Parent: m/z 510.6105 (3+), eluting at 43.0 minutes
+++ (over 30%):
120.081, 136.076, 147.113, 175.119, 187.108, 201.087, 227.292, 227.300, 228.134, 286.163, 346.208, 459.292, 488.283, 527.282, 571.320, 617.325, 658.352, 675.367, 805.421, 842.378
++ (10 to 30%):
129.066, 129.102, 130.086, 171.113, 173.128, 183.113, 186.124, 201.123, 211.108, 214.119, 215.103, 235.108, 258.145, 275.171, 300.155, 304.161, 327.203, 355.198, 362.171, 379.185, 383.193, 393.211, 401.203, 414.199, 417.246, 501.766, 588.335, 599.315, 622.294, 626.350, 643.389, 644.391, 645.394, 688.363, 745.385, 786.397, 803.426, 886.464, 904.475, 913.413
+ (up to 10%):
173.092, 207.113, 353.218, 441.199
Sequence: LNVAEVTQSEIAQK [99%]
Modified residues: none | Error: -0.0 ppm | Intensity explained: 33% | Bonds covered: 11 of 13 | Protein match: Alpha-parvin (PARVA, Q9NVD7) | Location: 141-154 | Organism: Homo sapiens | Neutral mass: 1528.810 Da
Fragment matches: y6 (675.367), b2 (228.134), y1 (147.113), b5 (527.282), y4 (459.292), y3 (346.208), y1-18 (129.102), y7-17 (786.397), y7 (803.426), y5 (588.335), b6 (626.350), int VAE (300.155), b3 (327.203), y8 (904.475), b2-17 (211.108), y2 (275.171), y2-17 (258.145), y7-18^2+ (393.211), y1-17 (130.086), y8-18 (886.464), int AEVT (401.203), int NVAE (414.199)

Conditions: The sample originates from Homo sapiens. Digestion enzyme: trypsin. Instrument: Orbitrap Exploris 480; fragmentation: HCD.